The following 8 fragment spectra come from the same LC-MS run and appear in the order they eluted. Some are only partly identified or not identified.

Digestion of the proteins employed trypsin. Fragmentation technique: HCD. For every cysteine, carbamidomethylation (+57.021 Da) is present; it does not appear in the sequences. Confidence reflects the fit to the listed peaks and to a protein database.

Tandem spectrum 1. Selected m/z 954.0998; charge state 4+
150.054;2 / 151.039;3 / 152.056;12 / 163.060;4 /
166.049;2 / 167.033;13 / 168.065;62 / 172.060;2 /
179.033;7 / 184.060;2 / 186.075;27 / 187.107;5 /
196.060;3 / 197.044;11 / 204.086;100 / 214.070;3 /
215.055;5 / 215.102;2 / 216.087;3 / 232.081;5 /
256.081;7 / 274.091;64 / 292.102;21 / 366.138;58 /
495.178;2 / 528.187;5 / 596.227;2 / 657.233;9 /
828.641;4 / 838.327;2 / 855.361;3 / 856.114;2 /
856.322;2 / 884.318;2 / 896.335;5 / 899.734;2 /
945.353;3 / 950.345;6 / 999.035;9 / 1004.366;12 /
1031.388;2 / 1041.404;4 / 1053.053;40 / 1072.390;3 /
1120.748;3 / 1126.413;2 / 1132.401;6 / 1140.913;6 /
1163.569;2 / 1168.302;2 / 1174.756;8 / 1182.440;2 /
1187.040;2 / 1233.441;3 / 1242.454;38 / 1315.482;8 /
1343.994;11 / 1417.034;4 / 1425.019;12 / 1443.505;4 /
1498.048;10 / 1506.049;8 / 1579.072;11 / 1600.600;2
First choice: DVECGEGHFCHDN[Glycan:HexNAc3Hex3Fuc1NeuAc1]QTCCR
Certainty: strong, 90%
PTMs: an N-glycan of composition HexNAc3Hex3Fuc1NeuAc1 on N13
Error: +0.0 ppm
Interpreted peaks: 204.086 = HexNAc oxonium, 274.091 = NeuAc-H2O oxonium, 168.065 = HexNAc-2H2O oxonium, 366.138 = HexHexNAc oxonium, 1242.454 = Y1²⁺, 186.075 = HexNAc-H2O oxonium, 292.102 = NeuAc oxonium, 1004.366 = Y4³⁺, 1425.019 = Y3²⁺, 1343.994 = Y2²⁺, 657.233 = HexHexNAcNeuAc oxonium, 1506.049 = Y4²⁺, 1315.482 = Y1+Fuc²⁺, 950.345 = Y3³⁺, 1140.913 = Y0²⁺, 187.107 = a2, 896.335 = Y2³⁺, 528.187 = Hex2HexNAc oxonium, 1417.034 = Y2+Fuc²⁺, 828.641 = Y1³⁺, 1443.505 = b12, 884.318 = b8, 856.322 = a8, 495.178 = y3, 215.102 = b2, 838.327 = y6, 596.227 = y4, 1031.388 = b9

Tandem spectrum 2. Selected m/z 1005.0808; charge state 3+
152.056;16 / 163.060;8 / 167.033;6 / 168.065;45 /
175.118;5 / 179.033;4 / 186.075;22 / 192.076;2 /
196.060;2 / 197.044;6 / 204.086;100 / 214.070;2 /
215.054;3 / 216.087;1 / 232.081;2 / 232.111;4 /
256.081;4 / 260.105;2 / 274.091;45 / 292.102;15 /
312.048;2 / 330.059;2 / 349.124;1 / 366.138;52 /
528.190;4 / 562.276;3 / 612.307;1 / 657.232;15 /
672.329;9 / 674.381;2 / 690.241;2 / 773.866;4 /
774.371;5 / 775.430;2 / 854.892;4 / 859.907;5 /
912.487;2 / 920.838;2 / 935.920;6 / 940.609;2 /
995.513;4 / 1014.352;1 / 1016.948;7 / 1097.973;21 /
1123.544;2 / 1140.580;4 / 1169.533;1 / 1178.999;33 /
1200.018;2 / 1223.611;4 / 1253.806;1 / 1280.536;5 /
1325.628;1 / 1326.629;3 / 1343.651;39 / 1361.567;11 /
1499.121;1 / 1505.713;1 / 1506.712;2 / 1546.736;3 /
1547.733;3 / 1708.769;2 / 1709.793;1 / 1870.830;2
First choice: NN[Glycan:HexNAc3Hex6NeuAc1]HTASILDR
Certainty: strong, 90%
PTMs: an N-glycan of composition HexNAc3Hex6NeuAc1 on N2
Error: +0.6 ppm
Interpreted peaks: 204.086 = HexNAc oxonium, 366.138 = HexHexNAc oxonium, 168.065 = HexNAc-2H2O oxonium, 274.091 = NeuAc-H2O oxonium, 1343.651 = Y1, 186.075 = HexNAc-H2O oxonium, 657.232 = HexHexNAcNeuAc oxonium, 292.102 = NeuAc oxonium, 672.329 = Y1²⁺, 1016.948 = Y5²⁺, 935.920 = Y4²⁺, 774.371 = Y2²⁺+i, 175.118 = y1, 854.892 = Y3²⁺, 773.866 = Y2²⁺, 528.190 = Hex2HexNAc oxonium, 1140.580 = Y0, 1547.733 = Y2+i, 1546.736 = Y2, 1870.830 = Y4, 1708.769 = Y3, 912.487 = y8, 775.430 = y7, 674.381 = y6, 349.124 = b3-NH3

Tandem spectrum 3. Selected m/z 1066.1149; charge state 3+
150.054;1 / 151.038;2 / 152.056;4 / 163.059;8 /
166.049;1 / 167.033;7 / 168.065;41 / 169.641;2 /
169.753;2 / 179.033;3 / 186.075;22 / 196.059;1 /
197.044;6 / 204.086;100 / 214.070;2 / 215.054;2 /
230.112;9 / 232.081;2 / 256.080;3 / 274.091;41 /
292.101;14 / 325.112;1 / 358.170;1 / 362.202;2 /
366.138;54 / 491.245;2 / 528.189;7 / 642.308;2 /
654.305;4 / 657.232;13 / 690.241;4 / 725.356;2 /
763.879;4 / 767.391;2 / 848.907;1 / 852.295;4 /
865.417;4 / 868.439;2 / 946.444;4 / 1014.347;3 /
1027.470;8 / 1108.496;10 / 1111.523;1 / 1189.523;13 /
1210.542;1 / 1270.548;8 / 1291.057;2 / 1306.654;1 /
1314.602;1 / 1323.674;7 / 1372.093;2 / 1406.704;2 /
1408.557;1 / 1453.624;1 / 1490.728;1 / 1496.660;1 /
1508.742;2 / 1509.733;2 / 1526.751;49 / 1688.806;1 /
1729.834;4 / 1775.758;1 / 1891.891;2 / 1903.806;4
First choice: IVN[Glycan:HexNAc3Hex6NeuAc1]ETLYENTK
Certainty: strong, 90%
PTMs: an N-glycan of composition HexNAc3Hex6NeuAc1 on N3
Error: +0.2 ppm
Interpreted peaks: 204.086 = HexNAc oxonium, 366.138 = HexHexNAc oxonium, 1526.751 = Y1, 168.065 = HexNAc-2H2O oxonium, 274.091 = NeuAc-H2O oxonium, 186.075 = HexNAc-H2O oxonium, 292.101 = NeuAc oxonium, 657.232 = HexHexNAcNeuAc oxonium, 1108.496 = Y5²⁺, 1027.470 = Y4²⁺, 528.189 = Hex2HexNAc oxonium, 1323.674 = Y0, 946.444 = Y3²⁺, 763.879 = Y1²⁺, 865.417 = Y2²⁺, 654.305 = y5, 1729.834 = Y2, 767.391 = y6, 491.245 = y4, 868.439 = y7, 362.202 = y3, 1891.891 = Y3, 1111.523 = y9

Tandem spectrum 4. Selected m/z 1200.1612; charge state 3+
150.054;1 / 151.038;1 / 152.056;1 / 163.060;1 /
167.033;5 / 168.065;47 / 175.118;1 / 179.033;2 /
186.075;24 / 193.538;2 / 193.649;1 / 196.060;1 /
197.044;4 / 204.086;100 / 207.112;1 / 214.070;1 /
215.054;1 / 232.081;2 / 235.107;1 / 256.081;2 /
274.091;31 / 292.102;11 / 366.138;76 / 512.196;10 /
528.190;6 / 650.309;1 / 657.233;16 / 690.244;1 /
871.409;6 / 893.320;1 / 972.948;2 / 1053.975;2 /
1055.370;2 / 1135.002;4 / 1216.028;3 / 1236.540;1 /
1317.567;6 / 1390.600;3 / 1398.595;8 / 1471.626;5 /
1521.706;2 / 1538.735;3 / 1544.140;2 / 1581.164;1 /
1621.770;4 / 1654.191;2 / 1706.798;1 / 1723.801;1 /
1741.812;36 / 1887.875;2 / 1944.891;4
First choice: not identified

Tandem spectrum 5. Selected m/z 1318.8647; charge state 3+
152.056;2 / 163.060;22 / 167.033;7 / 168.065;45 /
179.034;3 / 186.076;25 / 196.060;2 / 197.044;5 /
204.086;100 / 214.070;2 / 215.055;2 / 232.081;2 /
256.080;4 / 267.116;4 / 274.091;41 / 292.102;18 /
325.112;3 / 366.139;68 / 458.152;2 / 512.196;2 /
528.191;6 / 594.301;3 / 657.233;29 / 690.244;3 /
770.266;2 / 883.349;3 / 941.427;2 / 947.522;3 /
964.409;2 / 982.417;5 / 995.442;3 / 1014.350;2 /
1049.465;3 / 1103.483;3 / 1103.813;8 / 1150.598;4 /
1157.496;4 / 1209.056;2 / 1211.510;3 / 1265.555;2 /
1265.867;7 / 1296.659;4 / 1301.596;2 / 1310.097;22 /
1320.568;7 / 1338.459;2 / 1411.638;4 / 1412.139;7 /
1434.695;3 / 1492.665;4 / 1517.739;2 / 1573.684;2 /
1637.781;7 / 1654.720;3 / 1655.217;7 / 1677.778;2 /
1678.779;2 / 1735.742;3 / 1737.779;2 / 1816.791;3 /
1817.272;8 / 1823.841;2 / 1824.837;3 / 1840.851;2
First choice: none found

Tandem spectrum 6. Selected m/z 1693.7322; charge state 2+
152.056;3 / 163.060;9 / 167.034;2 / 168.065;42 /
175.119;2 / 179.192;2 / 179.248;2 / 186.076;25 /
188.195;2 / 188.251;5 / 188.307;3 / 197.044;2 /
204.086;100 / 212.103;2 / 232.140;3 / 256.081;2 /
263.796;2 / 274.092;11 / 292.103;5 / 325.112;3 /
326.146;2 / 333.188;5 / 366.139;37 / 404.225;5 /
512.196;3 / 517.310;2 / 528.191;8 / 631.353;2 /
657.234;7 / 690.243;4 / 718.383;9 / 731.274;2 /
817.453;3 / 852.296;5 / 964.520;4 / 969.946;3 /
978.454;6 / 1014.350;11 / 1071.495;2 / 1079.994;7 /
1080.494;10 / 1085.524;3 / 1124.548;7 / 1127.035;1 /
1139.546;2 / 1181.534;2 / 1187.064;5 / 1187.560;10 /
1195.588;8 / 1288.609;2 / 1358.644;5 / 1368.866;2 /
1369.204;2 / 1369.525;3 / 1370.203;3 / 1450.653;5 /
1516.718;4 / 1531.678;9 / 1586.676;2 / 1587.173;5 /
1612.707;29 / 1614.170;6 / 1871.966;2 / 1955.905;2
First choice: ITPNNNGTYACFVSNLATGR plus an N-glycan near 1216 Da; its composition is open
Certainty: strong, 90%
Interpreted peaks: 204.086 = HexNAc oxonium, 168.065 = HexNAc-2H2O oxonium, 366.139 = HexHexNAc oxonium, 186.076 = HexNAc-H2O oxonium, 1187.560 = Y1²⁺+i, 718.383 = y7, 1531.678 = Y5²⁺, 528.191 = Hex2HexNAc oxonium, 1195.588 = y11, 1124.548 = y10, 978.454 = y18²⁺, 1187.064 = Y1²⁺, 1450.653 = Y4²⁺, 333.188 = y3, 404.225 = y4, 1358.644 = y12, 1516.718 = y14, 964.520 = y9, 232.140 = y2, 817.453 = y8, 969.946 = y18-NH3²⁺, 1085.524 = Y0²⁺, 326.146 = int(PNN), 175.119 = y1, 631.353 = y6, 1288.609 = Y2²⁺, 212.103 = int(PN), 517.310 = y5, 1955.905 = y18

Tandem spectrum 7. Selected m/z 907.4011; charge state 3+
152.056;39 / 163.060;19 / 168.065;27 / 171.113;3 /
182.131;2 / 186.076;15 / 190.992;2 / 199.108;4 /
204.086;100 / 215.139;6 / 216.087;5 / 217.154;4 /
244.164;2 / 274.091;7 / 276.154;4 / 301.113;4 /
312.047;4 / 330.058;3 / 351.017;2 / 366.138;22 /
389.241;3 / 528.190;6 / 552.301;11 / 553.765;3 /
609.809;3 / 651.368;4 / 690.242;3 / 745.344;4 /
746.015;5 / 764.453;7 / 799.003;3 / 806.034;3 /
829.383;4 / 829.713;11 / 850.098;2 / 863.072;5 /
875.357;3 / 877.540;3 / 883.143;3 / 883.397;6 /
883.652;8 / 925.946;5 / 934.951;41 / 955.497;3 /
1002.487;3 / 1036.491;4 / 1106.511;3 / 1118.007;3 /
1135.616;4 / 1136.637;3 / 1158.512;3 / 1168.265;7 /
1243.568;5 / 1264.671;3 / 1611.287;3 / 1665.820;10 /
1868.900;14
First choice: DN[Glycan:HexNAc2Hex4]ATEEEILVYLEK
Certainty: strong, 90%
PTMs: an N-glycan of composition HexNAc2Hex4 on N2
Error: -1.1 ppm
Interpreted peaks: 204.086 = HexNAc oxonium, 934.951 = Y1²⁺, 168.065 = HexNAc-2H2O oxonium, 366.138 = HexHexNAc oxonium, 186.076 = HexNAc-H2O oxonium, 1868.900 = Y1, 552.301 = y4, 1665.820 = Y0, 764.453 = y6, 528.190 = Hex2HexNAc oxonium, 651.368 = y5, 276.154 = y2, 301.113 = b3, 1036.491 = Y2²⁺, 1135.616 = y9, 745.344 = Y3³⁺, 877.540 = y7, 389.241 = y3, 1264.671 = y10

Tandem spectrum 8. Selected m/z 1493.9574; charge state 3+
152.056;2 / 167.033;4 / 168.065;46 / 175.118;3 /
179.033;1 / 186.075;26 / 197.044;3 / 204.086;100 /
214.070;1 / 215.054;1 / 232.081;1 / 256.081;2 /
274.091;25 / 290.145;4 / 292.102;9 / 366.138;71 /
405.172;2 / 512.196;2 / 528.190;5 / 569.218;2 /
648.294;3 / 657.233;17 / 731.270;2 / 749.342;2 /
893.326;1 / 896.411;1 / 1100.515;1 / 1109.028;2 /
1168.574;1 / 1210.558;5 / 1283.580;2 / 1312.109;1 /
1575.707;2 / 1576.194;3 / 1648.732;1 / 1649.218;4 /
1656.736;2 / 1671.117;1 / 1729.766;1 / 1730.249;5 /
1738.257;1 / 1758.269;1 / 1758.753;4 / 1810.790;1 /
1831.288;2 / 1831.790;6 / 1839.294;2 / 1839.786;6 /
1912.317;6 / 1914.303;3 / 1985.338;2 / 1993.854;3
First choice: SLGSGGSVSQLFSN[Glycan:HexNAc5Hex5Fuc1NeuAc1]FTGSVDDR
Certainty: strong, 90%
PTMs: an N-glycan of composition HexNAc5Hex5Fuc1NeuAc1 on N14
Error: +0.3 ppm
Interpreted peaks: 204.086 = HexNAc oxonium, 366.138 = HexHexNAc oxonium, 168.065 = HexNAc-2H2O oxonium, 186.075 = HexNAc-H2O oxonium, 274.091 = NeuAc-H2O oxonium, 657.233 = HexHexNAcNeuAc oxonium, 292.102 = NeuAc oxonium, 1210.558 = Y1²⁺, 528.190 = Hex2HexNAc oxonium, 290.145 = y2, 175.118 = y1, 648.294 = y6, 1283.580 = Y1+Fuc²⁺, 512.196 = HexHexNAcFuc oxonium, 405.172 = y3, 749.342 = y7, 1109.028 = Y0²⁺, 896.411 = y8, 1312.109 = Y2²⁺